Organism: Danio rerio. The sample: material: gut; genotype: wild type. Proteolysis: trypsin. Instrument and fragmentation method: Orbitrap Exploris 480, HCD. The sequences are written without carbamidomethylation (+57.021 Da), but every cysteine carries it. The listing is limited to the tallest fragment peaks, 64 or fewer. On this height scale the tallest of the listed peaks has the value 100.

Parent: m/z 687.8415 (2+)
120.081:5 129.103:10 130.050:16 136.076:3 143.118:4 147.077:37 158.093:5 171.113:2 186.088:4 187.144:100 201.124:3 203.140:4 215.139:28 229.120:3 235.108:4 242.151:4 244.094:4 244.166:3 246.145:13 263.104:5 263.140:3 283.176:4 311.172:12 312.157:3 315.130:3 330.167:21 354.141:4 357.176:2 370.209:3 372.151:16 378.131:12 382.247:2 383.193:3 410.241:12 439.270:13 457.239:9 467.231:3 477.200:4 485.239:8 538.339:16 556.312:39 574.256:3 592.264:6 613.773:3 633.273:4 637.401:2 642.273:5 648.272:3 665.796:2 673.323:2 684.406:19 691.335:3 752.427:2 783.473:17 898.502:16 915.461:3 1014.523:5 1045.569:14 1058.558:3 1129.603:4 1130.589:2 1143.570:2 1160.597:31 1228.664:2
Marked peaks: 129.103 (y1-18), 158.093 (a2), 186.088 (b2), 1058.558 (y9), 244.166 (y2)
Interpretation: NAMDMEIIVNPK (90%)
Modified residues: none | Monoisotopic mass: 1373.6683 Da | Precursor mass error: +0.1 ppm | Matched intensity: 4% | Bonds covered: 3 of 11